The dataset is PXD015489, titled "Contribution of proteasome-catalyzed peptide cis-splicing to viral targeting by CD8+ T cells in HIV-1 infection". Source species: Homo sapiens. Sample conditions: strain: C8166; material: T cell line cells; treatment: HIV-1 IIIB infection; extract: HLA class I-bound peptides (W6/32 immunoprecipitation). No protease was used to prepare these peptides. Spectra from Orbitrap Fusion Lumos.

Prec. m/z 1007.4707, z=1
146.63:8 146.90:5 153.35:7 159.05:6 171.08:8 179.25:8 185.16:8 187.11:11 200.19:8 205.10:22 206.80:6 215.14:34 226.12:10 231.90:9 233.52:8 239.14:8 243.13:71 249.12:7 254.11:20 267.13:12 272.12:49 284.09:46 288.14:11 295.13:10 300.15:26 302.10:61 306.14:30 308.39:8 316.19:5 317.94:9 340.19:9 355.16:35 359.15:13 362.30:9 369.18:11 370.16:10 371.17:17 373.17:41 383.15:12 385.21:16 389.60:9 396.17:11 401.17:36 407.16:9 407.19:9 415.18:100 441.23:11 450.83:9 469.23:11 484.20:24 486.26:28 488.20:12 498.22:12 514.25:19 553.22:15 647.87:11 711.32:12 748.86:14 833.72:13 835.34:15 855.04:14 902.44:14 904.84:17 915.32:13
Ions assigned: 205.10 y(1), 306.14 y(2), 407.19 y(3), 243.13 b(2), 300.15 b(3), 415.18 b(4), 514.25 b(5), 288.14 y(2)-H2O, 215.14 a(2), 486.26 a(5), 272.12 GDV internal, 284.09 EGD-H2O internal, 302.10 EGD internal, 359.15 GDVS internal, 401.17 EGDV internal
Sequence: LEGDVSTTW (99%)
Elemental formula: C44H66N10O17; Share of listed intensity explained: 49%; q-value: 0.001; Source protein: Eukaryotic translation initiation factor 4B (EIF4B, P23588); Position in protein: 47-55; Protein's organism: Homo sapiens; Order not shown by the fragments: L1-E2